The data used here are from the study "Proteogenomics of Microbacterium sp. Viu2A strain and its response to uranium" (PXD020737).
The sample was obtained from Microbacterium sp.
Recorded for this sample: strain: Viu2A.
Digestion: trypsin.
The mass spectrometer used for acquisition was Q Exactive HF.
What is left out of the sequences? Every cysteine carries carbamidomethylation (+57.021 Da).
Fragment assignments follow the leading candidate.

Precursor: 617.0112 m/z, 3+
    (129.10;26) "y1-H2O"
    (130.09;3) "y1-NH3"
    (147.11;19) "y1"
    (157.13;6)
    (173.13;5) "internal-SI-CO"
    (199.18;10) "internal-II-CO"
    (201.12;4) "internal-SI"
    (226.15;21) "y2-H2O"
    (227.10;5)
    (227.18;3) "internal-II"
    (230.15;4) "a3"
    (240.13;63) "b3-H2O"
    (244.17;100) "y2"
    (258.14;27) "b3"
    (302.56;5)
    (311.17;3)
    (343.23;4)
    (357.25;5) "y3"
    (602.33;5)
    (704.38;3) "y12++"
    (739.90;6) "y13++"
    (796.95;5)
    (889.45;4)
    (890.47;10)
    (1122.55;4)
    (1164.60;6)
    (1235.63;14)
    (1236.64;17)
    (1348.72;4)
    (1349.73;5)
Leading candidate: GSIIATGQKEHEQILPK, 0.90
Modified residues: none; Formula: C81H137N23O26; Matched intensity: 76%; Cleavages seen: 6 of 16; Stretches of unproven order: G1-I3, T6-I14